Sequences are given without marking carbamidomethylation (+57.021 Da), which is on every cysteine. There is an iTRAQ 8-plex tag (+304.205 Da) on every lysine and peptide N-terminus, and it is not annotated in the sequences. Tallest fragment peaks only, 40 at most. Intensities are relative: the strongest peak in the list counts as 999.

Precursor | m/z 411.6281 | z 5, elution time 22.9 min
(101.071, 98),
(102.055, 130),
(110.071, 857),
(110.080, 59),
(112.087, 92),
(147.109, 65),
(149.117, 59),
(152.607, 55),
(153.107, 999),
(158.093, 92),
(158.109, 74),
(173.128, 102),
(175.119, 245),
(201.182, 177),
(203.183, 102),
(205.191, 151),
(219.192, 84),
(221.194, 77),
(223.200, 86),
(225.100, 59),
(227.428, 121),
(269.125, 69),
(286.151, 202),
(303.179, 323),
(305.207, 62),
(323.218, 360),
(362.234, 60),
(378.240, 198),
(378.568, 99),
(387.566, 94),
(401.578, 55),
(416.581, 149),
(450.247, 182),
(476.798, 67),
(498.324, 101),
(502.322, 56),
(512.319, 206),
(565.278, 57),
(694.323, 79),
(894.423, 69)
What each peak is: 175.119 -> y_1 +R; 303.179 -> y_2 +Q; 450.247 -> y_3 +F; 565.278 -> y_4 +D; 694.323 -> y_5 +E; 894.423 -> y_7 +SL; 476.798 -> b_3++ +KSQ; 512.319 -> b_4++ +A; 387.566 -> b_5+++ +H; 416.581 -> b_6+++ +S; 158.093 -> y_1-NH3; 286.151 -> y_2-NH3; 225.100 -> int(HS); 101.071 -> Q immonium; 102.055 -> E immonium; 110.071 -> H immonium; 112.087 -> R-NH3 immonium
Proposed peptide: KSQAHSLEDFQR (secure)
PTMs: only the fixed ones | Monoisotopic mass: 2053.1166 Da | Mass error: -6.1 ppm | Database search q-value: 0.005 | Protein's organism: Capra hircus | Observed mass: 2053.104 Da

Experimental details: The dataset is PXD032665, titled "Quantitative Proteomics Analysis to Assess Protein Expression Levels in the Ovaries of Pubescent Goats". The sample was prepared from Capra hircus. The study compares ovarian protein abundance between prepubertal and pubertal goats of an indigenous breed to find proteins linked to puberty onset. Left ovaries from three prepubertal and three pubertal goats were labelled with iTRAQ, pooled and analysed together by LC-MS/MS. Proteolysis was carried out with trypsin. The experiment used Q Exactive HF as its mass spectrometer.